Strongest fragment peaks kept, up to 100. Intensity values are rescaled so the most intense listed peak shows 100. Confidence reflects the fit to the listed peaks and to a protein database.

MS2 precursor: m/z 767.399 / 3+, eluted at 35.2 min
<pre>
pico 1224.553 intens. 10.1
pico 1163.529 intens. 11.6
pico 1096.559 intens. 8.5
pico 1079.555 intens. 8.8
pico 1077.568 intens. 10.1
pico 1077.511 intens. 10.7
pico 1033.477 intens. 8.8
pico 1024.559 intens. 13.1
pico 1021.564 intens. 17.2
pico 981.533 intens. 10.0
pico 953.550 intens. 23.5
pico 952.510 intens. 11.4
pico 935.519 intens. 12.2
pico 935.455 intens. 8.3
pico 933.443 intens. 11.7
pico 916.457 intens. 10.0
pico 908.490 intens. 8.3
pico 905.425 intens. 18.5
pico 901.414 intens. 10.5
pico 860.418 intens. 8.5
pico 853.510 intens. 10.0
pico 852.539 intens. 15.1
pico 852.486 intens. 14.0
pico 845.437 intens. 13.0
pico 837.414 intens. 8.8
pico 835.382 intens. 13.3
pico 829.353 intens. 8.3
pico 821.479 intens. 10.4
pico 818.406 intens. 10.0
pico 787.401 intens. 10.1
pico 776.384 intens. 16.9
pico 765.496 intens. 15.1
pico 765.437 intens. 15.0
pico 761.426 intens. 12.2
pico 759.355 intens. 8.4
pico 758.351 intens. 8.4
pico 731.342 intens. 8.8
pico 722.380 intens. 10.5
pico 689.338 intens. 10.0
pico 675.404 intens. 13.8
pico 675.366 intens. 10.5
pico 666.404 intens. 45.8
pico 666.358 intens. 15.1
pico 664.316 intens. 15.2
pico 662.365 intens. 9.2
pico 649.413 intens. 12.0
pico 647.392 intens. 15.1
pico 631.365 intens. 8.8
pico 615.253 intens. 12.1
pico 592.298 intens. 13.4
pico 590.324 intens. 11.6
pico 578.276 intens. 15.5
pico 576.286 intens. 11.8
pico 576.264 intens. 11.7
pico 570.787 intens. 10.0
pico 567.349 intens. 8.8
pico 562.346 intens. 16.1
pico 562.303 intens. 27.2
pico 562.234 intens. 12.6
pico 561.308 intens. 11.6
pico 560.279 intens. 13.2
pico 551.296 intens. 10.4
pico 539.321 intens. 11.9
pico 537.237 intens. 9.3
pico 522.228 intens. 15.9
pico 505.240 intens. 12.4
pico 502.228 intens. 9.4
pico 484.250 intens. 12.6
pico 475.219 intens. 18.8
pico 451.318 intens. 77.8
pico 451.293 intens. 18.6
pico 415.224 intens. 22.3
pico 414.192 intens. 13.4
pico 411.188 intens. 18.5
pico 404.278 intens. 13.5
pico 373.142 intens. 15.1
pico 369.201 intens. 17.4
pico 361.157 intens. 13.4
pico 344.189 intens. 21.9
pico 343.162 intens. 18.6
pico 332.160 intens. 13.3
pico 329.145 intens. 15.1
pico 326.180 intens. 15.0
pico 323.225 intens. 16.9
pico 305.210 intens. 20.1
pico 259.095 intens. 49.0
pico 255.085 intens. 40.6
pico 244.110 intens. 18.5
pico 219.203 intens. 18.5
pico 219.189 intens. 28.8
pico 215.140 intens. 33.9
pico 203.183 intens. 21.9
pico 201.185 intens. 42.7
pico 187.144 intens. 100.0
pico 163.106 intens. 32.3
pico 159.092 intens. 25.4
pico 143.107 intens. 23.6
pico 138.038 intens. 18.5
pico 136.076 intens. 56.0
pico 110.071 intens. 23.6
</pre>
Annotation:
451.318,y1 +K(+304.21)
666.404,y3 +SQ
953.550,y6 +TSV
215.140,b2 +TI
415.224,b4 +EA
578.276,b5 +Y
835.382,b8 +GEA
1163.529,b11 +VND
562.346,y2-NH3
675.366,y10-NH3++
560.279,b5-H2O
916.457,b9-H2O
187.144,a2
329.145,int(VND)
343.162,int(NDL)
136.076,imm Y
305.210,cleaved tag
Sequence: TIEAYGEAVNDLATSVSQK(+304.21)
Estimated probability: 0.80
Lower-ranked matches: none close
Precursor neutral mass: 2299.175 Da

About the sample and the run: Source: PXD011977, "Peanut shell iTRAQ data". The sample material stems from Arachis hypogaea. Experimental condition: run type: fraction series; material: shell; extract: high-pH reversed-phase peptide fraction; itraq channels: mixed treatment conditions. Enzymatic digestion was performed using trypsin. Measurements were performed with TripleTOF 5600 as the instrument.